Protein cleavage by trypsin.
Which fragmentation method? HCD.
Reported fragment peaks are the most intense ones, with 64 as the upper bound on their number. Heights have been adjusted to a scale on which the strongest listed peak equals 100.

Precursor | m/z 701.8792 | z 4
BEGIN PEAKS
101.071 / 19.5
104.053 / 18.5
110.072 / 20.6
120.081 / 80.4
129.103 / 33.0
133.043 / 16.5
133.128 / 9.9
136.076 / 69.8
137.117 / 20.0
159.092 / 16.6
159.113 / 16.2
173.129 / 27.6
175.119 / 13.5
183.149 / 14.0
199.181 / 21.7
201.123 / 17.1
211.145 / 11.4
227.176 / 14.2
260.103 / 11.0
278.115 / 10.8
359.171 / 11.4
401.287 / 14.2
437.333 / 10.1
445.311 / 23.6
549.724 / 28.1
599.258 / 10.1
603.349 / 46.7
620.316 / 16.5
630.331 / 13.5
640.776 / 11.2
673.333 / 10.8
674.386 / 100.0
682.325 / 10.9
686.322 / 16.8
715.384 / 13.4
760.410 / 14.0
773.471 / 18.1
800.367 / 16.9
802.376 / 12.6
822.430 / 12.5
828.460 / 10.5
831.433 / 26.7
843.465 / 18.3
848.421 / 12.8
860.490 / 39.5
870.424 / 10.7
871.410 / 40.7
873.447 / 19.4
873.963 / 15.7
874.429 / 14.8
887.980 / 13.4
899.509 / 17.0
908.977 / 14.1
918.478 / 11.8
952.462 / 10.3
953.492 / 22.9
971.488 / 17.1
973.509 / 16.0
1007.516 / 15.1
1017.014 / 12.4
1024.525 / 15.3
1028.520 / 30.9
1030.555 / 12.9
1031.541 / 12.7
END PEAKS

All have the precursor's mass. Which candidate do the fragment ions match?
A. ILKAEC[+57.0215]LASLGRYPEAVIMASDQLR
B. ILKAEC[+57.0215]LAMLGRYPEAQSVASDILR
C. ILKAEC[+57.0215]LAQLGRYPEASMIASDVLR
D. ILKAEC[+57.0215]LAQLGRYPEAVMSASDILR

(B)
b and y ions matched in the spectrum: 6 for A, 16 for B, 6 for C and 9 for D.

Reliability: 0.99
Peak annotations: y1 175.119; y3 401.287; y5 603.349; y6 674.386; y8 860.490; y15++ 831.433; y16++ 887.980; y17++ 953.492; b2 227.176; b6 715.384; b7 828.460; b8 899.509; b9 1030.555; b13++ 760.410; b15++ 873.447; b16++ 908.977; y8-NH3 843.465; y15-H2O++ 822.430; b18-H2O++ 1007.516; a2 199.181; imm. Q 101.071; imm. M 104.053; imm. C(cam) 133.043; imm. Y 136.076